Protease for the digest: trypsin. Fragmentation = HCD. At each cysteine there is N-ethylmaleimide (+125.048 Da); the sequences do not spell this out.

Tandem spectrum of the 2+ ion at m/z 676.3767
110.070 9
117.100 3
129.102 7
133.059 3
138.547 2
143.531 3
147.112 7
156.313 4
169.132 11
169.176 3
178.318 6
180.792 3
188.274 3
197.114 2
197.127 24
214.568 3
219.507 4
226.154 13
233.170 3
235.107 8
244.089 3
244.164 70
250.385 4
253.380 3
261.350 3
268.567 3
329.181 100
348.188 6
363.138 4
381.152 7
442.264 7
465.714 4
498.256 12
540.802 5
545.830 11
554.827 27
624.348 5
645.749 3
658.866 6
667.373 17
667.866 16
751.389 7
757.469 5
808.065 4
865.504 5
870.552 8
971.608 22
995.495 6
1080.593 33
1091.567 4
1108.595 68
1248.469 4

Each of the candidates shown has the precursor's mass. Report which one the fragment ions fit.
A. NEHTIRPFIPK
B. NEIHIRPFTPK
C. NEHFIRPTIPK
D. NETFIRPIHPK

A = NEHTIRPFIPK. Matching b and y ions: 12 for A, 5 for B, 9 for C and 5 for D.

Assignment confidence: 99%
Assigned peaks: 110.070: Imm-H; 129.102: y1-H2O; 147.112: y1; 226.154: y2-H2O; 244.089: b2; 244.164: y2; 363.138: b3-H2O; 381.152: b3; 498.256: b8++; 545.830: y9-H2O++; 554.827: y9++; 667.373: precursor-H2O++; 667.866: precursor-NH3++; 751.389: b6; 757.469: y6; 870.552: y7; 971.608: y8; 995.495: b8; 1080.593: a9; 1091.567: b9-NH3; 1108.595: b9